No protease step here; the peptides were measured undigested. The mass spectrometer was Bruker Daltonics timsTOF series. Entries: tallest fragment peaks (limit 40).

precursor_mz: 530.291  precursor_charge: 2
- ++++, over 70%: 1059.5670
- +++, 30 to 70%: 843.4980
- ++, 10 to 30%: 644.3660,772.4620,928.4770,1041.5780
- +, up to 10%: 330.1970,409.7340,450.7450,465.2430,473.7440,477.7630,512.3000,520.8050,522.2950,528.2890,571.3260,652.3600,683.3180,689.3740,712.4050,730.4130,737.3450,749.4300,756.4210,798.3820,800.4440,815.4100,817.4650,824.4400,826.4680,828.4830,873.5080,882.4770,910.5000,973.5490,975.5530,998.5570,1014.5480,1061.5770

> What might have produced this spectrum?
SEAKNRELL, high, 99%

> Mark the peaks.
p 1059.5670, y7 843.4980, y5 644.3660, y6 772.4620, b8 928.4770, y7-17 826.4680, y8-18^2 477.7630, int(KNRE) 528.2890

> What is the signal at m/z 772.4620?
For m/z 772.4620, the assignment is y6: the last 6 residues (KNRELL), charge 1+.

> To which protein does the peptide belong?
Serine/threonine-protein kinase MRCK beta (CDC42BPB, Q9Y5S2), residues 914 to 922.